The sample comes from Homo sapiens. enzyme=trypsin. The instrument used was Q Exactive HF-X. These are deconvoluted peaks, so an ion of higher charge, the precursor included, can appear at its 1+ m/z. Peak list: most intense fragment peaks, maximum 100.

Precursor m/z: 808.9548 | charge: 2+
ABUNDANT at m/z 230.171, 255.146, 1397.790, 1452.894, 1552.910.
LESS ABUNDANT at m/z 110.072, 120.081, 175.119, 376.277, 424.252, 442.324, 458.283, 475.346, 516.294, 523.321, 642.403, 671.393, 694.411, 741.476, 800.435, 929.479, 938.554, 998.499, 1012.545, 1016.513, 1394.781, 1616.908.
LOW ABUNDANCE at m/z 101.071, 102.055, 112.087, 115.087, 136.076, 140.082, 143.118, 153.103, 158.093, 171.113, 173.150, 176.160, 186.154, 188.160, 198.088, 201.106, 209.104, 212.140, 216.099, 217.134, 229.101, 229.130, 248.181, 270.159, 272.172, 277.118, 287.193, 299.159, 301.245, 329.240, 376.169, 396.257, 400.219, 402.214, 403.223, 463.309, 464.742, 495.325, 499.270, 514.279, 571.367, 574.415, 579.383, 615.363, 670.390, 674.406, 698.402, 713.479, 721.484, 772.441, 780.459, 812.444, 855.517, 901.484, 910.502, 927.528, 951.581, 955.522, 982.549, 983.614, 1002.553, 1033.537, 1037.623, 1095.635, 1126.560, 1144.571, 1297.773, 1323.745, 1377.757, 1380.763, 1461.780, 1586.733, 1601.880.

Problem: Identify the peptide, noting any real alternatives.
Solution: [+229.1629]-K[+100.0160]LAVNM[+15.9949]VPFPR
Assignment confidence: good

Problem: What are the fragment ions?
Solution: 175.119 (y1); 272.172 (y2); 516.294 (y4); 615.363 (y5); 458.283 (b1); 571.367 (b2); 642.403 (b3); 741.476 (b4); 855.517 (b5); 1002.553 (b6); 158.093 (y1-NH3); 255.146 (y2-NH3); 402.214 (y3-NH3); 499.270 (y4-NH3); 698.402 (y6-CH4SO); 812.444 (y7-CH4SO); 982.549 (y9-CH4SO); 1095.635 (y10-CH4SO); 938.554 (b6-CH4SO); 1037.623 (b7-CH4SO); 713.479 (a4); 1616.908 (parent); 112.087 (R-NH3 immonium); 120.081 (F immonium); 230.171 (intact tag)

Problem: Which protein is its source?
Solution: Tubulin beta-3 chain (TUBB3, Q13509), residues 252 to 262 (other genes whose proteins hold it: 9).

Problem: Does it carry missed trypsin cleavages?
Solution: Zero.